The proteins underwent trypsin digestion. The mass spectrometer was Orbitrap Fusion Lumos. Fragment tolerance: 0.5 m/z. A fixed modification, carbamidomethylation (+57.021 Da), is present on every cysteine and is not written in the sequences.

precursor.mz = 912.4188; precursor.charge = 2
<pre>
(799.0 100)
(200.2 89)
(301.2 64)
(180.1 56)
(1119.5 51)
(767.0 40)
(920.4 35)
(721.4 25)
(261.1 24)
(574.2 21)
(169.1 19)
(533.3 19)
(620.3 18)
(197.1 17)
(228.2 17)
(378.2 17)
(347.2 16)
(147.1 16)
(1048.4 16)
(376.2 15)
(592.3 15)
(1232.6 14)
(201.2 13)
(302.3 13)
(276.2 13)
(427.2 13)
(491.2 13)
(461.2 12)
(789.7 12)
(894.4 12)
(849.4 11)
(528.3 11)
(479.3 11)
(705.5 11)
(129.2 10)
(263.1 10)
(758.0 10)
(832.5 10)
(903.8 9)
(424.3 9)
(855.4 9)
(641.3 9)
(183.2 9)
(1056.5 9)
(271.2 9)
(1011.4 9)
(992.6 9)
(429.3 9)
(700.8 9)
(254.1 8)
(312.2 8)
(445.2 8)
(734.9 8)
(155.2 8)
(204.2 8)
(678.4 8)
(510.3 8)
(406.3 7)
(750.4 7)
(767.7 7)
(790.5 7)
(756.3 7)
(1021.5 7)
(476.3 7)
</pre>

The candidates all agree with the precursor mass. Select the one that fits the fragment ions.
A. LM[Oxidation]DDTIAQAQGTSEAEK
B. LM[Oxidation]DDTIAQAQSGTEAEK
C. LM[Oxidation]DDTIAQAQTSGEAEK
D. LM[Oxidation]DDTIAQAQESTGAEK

C (LM[Oxidation]DDTIAQAQTSGEAEK). Totals of matched b and y ions: 17 for A, 17 for B, 19 for C and 16 for D.

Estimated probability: 99%
Assigned peaks:
147.1	y1
276.2	y2
347.2	y3
476.3	y4
533.3	y5
620.3	y6
721.4	y7
849.4	y8
920.4	y9
1048.4	y10
1119.5	y11
1232.6	y12
261.1	b2
376.2	b3
491.2	b4
592.3	b5
705.5	b6
129.2	y1-H2O
574.2	b5-H2O